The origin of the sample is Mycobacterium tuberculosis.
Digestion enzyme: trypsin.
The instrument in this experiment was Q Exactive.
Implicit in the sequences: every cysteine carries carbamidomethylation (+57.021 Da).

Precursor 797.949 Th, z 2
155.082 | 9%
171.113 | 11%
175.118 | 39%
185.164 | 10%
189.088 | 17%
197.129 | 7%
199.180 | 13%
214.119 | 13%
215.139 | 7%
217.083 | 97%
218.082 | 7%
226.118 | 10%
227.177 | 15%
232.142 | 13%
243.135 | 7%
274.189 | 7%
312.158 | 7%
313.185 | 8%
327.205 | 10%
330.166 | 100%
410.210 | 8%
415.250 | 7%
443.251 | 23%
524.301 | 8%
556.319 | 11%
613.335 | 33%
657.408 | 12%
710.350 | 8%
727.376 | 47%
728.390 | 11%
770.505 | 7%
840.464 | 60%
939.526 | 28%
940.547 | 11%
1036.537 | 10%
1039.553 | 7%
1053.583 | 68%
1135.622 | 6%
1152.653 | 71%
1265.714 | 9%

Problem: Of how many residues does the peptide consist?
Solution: Number of residues: 15.

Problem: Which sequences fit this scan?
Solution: SELIVNVINGPNLGR
Confidence: firm

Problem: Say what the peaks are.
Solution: {"155.082": "internal GP", "171.113": "internal LG", "175.118": "y1", "189.088": "a2", "199.180": "internal LI-CO", "214.119": "internal VN", "215.139": "internal EL-CO", "217.083": "b2", "227.177": "internal LI", "232.142": "y2", "243.135": "internal EL", "312.158": "b3-H2O", "313.185": "internal VNV", "330.166": "b3", "443.251": "b4", "524.301": "b5-H2O", "556.319": "y5", "613.335": "y6", "710.350": "y7-NH3", "727.376": "y7", "840.464": "y8", "939.526": "y9", "1036.537": "y10-NH3", "1053.583": "y10", "1135.622": "y11-NH3", "1152.653": "y11", "1265.714": "y12"}

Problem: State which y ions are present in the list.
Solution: y1, y2, y5, y6, y7, y8, y9, y10, y11 and y12.

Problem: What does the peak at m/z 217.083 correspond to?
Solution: m/z 217.083 represents b2, namely the first 2 residues (SE), charge 1+.

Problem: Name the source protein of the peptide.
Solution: 3-dehydroquinate dehydratase (aroQ, P9WPX7), residues 2 to 16.

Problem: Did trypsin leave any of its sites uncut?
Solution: None present.